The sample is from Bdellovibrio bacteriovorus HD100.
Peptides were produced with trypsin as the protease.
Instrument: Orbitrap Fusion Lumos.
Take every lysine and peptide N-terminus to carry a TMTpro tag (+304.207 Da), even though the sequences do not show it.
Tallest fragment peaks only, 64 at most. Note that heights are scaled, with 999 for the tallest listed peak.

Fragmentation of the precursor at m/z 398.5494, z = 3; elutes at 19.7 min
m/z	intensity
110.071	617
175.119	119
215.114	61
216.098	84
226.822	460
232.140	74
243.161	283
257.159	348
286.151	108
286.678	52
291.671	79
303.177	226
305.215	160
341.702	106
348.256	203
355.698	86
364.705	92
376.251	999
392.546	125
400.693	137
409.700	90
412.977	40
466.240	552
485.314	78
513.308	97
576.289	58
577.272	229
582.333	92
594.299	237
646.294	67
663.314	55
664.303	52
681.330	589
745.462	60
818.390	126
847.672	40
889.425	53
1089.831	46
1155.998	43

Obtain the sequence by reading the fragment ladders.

The precursor m/z of 398.5494 at charge 3+ translates to a neutral mass of 1192.626 Da.

y ladder (C-terminus first), start = water + proton (19.018):
y1 175.119: +156.101 = R
y2 232.140: +57.021 = G
y3 303.177: +71.037 = A
y4 466.240: +163.063 = Y
y5 594.299: +128.059 = Q
y6 681.330: +87.031 = S
y7 818.390: +137.060 = H
Last y ion to MH+: 375.24 = A with the terminal +304.21

b ions: N-terminus first, starting mass one proton (1.007):
b1 376.251: +375.244 = A with the terminal +304.21
b2 513.308: +137.057 = H

Answer: the peptide is AHSQYAGR, with calculated mass 1192.627 Da.

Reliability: firm, 99%
Interpreted peaks:
ion	m/z
b1	376.251
immonium H	110.071
y6	681.330
y4	466.240
b2++	257.159
y5	594.299
y5-NH3	577.272
y3	303.177
a1	348.256
whole tag	305.215
y7-H2O++	400.693
y7	818.390
precursor-H2O+++	392.546
y1	175.119
y3-NH3	286.151
b2	513.308
b3-H2O	582.333
b4++	364.705
y7++	409.700
b4-H2O++	355.698
internal SQ	216.098
b3-H2O++	291.671
a2	485.314
y2	232.140
y2-NH3	215.114
y6-H2O	663.314
y6-NH3	664.303